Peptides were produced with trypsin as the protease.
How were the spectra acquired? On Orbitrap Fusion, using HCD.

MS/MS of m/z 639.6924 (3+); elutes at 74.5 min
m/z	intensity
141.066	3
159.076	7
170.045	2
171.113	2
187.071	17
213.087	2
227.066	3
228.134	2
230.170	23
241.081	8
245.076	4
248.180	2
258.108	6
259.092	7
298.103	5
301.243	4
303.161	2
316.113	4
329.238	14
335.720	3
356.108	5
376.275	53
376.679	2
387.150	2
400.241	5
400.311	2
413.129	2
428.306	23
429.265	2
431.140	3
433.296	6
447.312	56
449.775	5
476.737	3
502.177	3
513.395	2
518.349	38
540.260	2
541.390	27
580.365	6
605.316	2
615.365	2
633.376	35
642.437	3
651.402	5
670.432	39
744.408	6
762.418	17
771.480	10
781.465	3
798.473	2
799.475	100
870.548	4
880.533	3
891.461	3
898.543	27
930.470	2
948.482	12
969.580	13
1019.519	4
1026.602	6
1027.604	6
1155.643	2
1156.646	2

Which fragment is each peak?
376.275 -> y1+ +K[TMT6plex], 447.312 -> y2+ +A, 518.349 -> y3+ +A, 633.376 -> y4+ +D, 762.418 -> y5+ +E, 891.461 -> y6+ +E, 948.482 -> y7+ +G, 1019.519 -> y8+ +A, 329.238 -> b1+ +[TMT6plex]-V, 428.306 -> b2+ +V, 541.390 -> b3+ +I, 670.432 -> b4+ +E, 799.475 -> b5+ +E, 898.543 -> b6+ +V, 969.580 -> b7+ +A, 1026.602 -> b8+ +G, 1155.643 -> b9+ +E, 615.365 -> y4-H2O+, 744.408 -> y5-H2O+, 930.470 -> y7-H2O+, 781.465 -> b5-H2O+, 880.533 -> b6-H2O+, 301.243 -> a1+, 400.311 -> a2+, 513.395 -> a3+, 642.437 -> a4+, 771.480 -> a5+, 870.548 -> a6+, 159.076 -> internal GE-CO, 171.113 -> internal VA, 187.071 -> internal GE, 227.066 -> internal ED-H2O, 228.134 -> internal VAG, 241.081 -> internal EE-H2O, 245.076 -> internal ED, 258.108 -> internal AGE, 259.092 -> internal EE, 298.103 -> internal GEE-H2O, 316.113 -> internal GEE, 387.150 -> internal AGEE, 431.140 -> internal GEED, 230.170 -> cleaved tag, 1027.604 -> b8+ 13C, 1156.646 -> b9+ 13C

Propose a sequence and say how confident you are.
[TMT6plex]-VVIEEVAGEEDAAK[TMT6plex], probability 99%

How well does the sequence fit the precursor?
Theoretical m/z = 639.6909, thus error = +2.4 ppm.

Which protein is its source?
Thioredoxin domain-containing protein 5 homolog (prtp, Q9VYV3), residues 287 to 300.

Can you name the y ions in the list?
y1, y2, y3, y4, y5, y6, y7 and y8.